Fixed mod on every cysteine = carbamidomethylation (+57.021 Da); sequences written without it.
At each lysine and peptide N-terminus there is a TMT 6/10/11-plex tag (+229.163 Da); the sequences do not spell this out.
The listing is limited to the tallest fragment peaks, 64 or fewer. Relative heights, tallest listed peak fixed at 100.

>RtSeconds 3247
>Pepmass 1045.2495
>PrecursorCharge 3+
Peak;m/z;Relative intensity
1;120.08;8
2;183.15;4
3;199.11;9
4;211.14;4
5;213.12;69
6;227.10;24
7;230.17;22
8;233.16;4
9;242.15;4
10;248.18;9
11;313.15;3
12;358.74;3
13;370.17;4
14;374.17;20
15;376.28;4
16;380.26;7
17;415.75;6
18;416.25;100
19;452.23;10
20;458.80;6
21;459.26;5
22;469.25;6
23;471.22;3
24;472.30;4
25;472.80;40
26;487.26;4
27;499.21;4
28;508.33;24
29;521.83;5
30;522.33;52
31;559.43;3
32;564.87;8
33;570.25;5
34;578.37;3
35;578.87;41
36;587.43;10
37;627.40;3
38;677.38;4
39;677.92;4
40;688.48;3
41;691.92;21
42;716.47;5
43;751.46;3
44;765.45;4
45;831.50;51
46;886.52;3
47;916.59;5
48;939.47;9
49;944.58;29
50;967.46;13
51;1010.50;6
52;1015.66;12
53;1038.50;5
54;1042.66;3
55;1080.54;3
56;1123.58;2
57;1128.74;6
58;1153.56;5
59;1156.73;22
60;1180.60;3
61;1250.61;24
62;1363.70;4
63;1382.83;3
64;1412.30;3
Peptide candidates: {"KEDLVLPEFLQLPSQRPGSQEAPP": "high, 99%"}
Modified residues: only the fixed ones
Error: +1.3 ppm
Share of listed intensity explained: 79%
Bond coverage: 13 of 23
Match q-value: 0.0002
From protein: Regulator of G-protein signaling 14 (Rgs14, O08773)
Residues: 521-544
Order taken from the database: L10-Q11, S14-A22
Peak labels: 120.08 imm(F), 183.15 int. LP-CO, 199.11 int. PE-CO, 211.14 int. LP, 213.12 y2, 227.10 int. PE, 230.17 cleaved tag, 242.15 int. LQ, 313.15 int. PSQ, 358.74 b2++, 370.17 int. PGSQ, 374.17 int. PEF, 416.25 b3++, 469.25 int. PSQR, 472.80 b4++, 487.26 int. LPEF, 499.21 int. PGSQE, 522.33 b5++, 559.43 a1, 570.25 int. PGSQEA, 578.87 b6++, 587.43 b1, 627.40 b7++, 688.48 a2, 691.92 b8++, 716.47 b2, 765.45 b9++, 831.50 b3, 916.59 a4, 944.58 b4, 1128.74 a6, 1153.56 y11, 1156.73 b6, 1250.61 y12, 1363.70 y13, 1382.83 b8

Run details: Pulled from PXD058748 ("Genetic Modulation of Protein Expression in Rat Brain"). This sample is of Rattus norvegicus origin. Experimental condition: material: whole brain. The digest was prepared with trypsin. For these measurements the instrument was Orbitrap Fusion and fragmentation was done by HCD.